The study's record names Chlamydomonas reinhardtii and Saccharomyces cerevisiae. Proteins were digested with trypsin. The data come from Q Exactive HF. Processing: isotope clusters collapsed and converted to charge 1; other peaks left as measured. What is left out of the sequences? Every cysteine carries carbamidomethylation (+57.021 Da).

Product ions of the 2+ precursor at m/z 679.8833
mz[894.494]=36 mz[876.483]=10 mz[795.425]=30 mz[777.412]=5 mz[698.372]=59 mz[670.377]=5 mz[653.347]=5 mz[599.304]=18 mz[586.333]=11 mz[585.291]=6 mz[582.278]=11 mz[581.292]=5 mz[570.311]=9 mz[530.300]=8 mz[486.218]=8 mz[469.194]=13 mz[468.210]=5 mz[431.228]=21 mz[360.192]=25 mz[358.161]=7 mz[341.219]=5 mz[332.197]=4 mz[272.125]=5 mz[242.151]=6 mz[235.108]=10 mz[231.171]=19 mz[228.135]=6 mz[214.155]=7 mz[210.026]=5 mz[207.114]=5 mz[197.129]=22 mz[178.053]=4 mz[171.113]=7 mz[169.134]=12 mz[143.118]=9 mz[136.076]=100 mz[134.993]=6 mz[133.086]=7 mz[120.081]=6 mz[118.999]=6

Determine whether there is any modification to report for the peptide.
No reportable modification.

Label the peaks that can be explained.
- 231.17: y2
- 242.15: b2
- 486.22: b4
- 599.30: b5
- 698.37: b6
- 795.43: b7
- 894.49: b8
- 468.21: b4-H2O
- 469.19: b4-NH3
- 581.29: b5-H2O
- 582.28: b5-NH3
- 777.41: b7-H2O
- 876.48: b8-H2O
- 214.16: a2
- 670.38: a6
- 143.12: int AV-CO
- 169.13: int VP-CO
- 171.11: int AV
- 197.13: int VP
- 207.11: int YA-CO
- 235.11: int YA
- 358.16: int IED
- 360.19: int PVY
- 431.23: int PVYA
- 530.30: int PVYAV
- 136.08: imm Y

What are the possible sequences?
QIEDLVPVYAVL (confident)

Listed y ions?
y2.

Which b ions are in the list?
b2, b4, b5, b6, b7 and b8.

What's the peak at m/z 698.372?
Ion b6 is the peak at m/z 698.372: the first 6 residues (QIEDLV), charge 1+.